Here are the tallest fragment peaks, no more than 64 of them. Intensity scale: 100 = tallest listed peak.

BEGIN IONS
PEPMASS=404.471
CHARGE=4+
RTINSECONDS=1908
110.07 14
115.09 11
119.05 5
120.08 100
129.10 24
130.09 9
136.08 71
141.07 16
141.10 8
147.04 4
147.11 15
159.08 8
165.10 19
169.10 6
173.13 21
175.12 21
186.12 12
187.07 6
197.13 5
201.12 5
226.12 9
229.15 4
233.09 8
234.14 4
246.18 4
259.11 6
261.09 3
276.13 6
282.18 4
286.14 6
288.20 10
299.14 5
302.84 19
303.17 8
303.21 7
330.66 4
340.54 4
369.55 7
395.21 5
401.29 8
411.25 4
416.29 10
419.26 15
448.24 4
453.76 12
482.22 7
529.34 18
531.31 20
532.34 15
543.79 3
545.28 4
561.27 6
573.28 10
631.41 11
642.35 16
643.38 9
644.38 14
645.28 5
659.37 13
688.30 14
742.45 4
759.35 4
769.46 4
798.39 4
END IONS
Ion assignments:
  120.08 immonium F
  129.10 y1-H2O+
  130.09 y1-NH3+
  147.11 y1+
  159.08 a2+
  187.07 b2+
  234.14 y2+
  419.26 y3+
  532.34 y4+
  631.41 y5+
  742.45 y6-NH3+
  759.35 b7+
Best candidate: ADDGRPFPQVIK(+57.02)SK (0.75); none of these (0.25)

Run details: This sample is of Homo sapiens origin. Experimental condition: strain: LN308 glioblastoma cell line; material: conditioned medium (secretome); medium: serum-free DMEM; extract: ethanol-precipitated proteins, tryptic digest. Digestion was done with trypsin. Recorded with HCD fragmentation (instrument: Q Exactive).